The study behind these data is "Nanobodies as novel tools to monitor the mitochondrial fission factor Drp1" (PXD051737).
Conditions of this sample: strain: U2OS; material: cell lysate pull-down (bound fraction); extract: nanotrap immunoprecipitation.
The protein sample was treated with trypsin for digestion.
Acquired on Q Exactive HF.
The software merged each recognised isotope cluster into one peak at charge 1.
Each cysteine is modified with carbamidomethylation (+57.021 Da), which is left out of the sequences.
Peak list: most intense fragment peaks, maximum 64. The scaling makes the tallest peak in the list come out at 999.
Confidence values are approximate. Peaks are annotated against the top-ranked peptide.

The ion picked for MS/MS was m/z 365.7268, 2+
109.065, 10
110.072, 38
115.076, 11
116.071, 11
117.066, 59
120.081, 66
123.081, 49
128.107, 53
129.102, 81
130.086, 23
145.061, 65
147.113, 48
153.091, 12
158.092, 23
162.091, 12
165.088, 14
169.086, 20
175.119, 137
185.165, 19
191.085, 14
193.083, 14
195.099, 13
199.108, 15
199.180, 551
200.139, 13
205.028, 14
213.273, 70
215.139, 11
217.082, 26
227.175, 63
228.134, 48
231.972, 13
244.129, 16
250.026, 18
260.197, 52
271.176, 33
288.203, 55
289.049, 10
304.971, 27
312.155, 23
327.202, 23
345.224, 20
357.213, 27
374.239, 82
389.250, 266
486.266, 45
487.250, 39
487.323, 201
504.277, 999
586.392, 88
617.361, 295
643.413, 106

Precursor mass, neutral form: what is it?
Applying (m/z − 1.00728) × 2 yields 729.439 Da.

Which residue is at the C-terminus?
Lysine, written K.

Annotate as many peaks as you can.
487.323 -> y4, 643.413 -> y6, 586.392 -> y5, 374.239 -> y3, 129.102 -> y1-H2O, 145.061 -> b2, 117.066 -> a2, 260.197 -> y2, 147.113 -> y1, 357.213 -> b4, 130.086 -> y1-NH3, 244.129 -> b3

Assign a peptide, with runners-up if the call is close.
SGVINLK [0.99]